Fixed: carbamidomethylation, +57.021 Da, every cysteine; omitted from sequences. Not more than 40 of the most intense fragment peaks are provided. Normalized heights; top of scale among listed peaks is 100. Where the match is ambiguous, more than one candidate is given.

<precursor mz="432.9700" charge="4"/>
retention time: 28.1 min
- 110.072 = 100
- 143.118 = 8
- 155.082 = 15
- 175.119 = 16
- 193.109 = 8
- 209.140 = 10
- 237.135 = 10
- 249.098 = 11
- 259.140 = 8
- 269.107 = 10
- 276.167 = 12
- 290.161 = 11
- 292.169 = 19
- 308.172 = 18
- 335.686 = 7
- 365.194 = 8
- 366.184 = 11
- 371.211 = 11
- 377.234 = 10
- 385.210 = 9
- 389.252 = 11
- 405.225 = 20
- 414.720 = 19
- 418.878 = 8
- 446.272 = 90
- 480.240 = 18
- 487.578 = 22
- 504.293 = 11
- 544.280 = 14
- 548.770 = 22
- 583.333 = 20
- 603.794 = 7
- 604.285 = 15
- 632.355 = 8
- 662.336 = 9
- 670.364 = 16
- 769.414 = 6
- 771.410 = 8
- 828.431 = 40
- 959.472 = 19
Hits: {"PGLHVQHMGTSHGITR selected as M+1": 0.90}
Formula: C73H118N26O21S; Explained intensity: 90%; From protein: Coiled-coil domain-containing protein 6 (CCDC6, Q16204); Residues: 396-411; Precursor neutral mass: 1727.851 Da (M+1 peak); Order not fixed by the main ion series: none
Peaks accounted for:
110.07: imm(H)
155.08: b2
175.12: y1
209.14: internal HV-CO
237.14: internal HV
259.14: y2-NH3
269.11: internal HM
276.17: y2
292.17: y5 2+
308.17: internal GLH
335.69: y6 2+
365.19: internal HVQ
366.18: y10 3+
385.21: b7 2+
389.25: y3
405.23: b4
414.72: y8 2+
446.27: y4
480.24: y9 2+
487.58: y13 3+
504.29: b5
544.28: y15 3+
548.77: y10 2+
583.33: y5
603.79: y11-H2O 2+
604.29: y11-NH3 2+
632.36: b6
662.34: y12 2+
670.36: y6
769.41: b7
771.41: y7
828.43: y8
959.47: y9

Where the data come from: The analysed material came from Homo sapiens. Fragmentation type: HCD.